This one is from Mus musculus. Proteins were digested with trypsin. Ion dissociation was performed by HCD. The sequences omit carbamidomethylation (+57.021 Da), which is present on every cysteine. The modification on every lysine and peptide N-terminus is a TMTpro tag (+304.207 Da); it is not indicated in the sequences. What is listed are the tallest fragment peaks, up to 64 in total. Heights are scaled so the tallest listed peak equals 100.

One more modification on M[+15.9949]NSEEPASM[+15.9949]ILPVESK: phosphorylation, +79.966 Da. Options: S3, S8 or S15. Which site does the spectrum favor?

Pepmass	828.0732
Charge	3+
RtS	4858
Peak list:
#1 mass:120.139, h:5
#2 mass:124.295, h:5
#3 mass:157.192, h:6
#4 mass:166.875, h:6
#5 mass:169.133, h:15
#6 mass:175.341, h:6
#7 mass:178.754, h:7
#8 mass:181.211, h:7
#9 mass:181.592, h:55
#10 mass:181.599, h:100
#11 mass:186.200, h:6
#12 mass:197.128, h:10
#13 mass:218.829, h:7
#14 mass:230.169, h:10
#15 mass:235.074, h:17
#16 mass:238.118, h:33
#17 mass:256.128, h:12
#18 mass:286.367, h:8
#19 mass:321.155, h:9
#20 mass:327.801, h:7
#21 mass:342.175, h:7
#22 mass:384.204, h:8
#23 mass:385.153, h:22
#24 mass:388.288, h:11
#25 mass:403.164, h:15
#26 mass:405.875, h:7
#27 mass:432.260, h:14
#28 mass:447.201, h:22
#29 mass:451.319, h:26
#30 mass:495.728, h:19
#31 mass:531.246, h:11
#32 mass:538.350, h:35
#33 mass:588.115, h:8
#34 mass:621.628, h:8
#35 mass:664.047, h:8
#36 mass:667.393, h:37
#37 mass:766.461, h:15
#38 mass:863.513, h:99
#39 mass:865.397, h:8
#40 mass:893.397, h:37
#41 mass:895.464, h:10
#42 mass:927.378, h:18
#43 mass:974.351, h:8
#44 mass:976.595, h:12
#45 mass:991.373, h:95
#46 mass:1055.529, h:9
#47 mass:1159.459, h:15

The modified site is S3, giving M[+15.9949]NS[+79.9663]EEPASM[+15.9949]ILPVESK. Supporting ion data: b5 at 991.373 and b7 at 1159.459. Fit: S3, not S8. Supporting ion data: y3 at 667.393, y5 at 863.513 and b5 at 991.373. Fit: S3, not S15.

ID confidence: firm, 99%
Peak assignments: internal PV-CO = 169.133, internal PV = 197.128, internal SM[+15.9949] = 235.074, internal PAS-H2O = 238.118, internal PAS = 256.128, internal PASM[+15.9949] = 403.164, y5^2 = 432.260, y1 = 451.319, y2 = 538.350, y3 = 667.393, y4 = 766.461, y5 = 863.513, b5-H3PO4 = 893.397, b5-CH4SO = 927.378, b5-NH3 = 974.351, y6 = 976.595, b5 = 991.373, b7 = 1159.459